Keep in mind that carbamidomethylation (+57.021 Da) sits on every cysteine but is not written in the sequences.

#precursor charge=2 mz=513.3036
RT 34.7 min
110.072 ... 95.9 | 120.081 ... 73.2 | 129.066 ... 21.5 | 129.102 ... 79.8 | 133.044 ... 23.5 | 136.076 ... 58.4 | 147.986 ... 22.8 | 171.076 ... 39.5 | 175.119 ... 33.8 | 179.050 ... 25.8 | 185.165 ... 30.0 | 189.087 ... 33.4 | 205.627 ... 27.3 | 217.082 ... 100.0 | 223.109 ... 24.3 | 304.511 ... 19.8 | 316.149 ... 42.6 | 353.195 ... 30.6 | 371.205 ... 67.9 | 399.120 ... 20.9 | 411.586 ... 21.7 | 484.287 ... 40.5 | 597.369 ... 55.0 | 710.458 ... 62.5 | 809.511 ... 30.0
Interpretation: TDVIIIHSK - 99%
Modified residues: none
Source protein: Aminopeptidase N (ANPEP, P15144)
Observed mass: 1024.593 Da
Termini: one end was not made by the enzyme
Interpreted peaks:
| m/z | ion |
|---|---|
| 110.072 | Imm-H |
| 129.102 | y1-H2O |
| 189.087 | a2 |
| 217.082 | b2 |
| 316.149 | b3 |
| 353.195 | y3-H2O |
| 371.205 | y3 |
| 484.287 | y4 |
| 597.369 | y5 |
| 710.458 | y6 |
| 809.511 | y7 |

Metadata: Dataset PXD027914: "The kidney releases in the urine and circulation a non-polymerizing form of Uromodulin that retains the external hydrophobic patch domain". Sample origin: Homo sapiens. The study asks whether a non-polymerizing form of uromodulin that keeps the external hydrophobic patch (THP+EHP) exists in urine and serum. Uromodulin was immunoprecipitated from human urine (after removing polymerizing THP) or from serum and digested with trypsin or chymotrypsin to map its C terminus by LC-MS/MS with different fragmentation modes. Sample conditions: material: urine; method: Orbitrap Exploris 480, FAIMS 3 compensation voltages, 180 min gradient. Protein cleavage by trypsin. Precursors were fragmented using HCD.